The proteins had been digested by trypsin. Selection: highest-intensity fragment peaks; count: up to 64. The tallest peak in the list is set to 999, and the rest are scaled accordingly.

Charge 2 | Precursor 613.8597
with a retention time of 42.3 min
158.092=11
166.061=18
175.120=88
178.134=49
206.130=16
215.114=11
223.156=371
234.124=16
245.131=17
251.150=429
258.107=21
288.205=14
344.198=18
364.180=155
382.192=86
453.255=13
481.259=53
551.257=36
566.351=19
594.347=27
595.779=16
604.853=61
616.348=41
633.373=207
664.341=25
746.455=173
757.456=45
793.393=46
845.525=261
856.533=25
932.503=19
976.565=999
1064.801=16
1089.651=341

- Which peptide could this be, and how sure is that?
    HLMVLPTFLR (0.99)

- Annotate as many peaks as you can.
  175.120  y1
288.205  y2
633.373  y5
746.455  y6
845.525  y7
976.565  y8
1089.651  y9
251.150  b2
382.192  b3
481.259  b4
594.347  b5
158.092  y1-17
616.348  y5-17
364.180  b3-18
223.156  a2
566.351  a5
604.853  p-18^2
245.131  LM internal
344.198  LMV internal

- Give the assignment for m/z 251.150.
  m/z 251.150: b2, the first 2 residues (HL), charge 1+.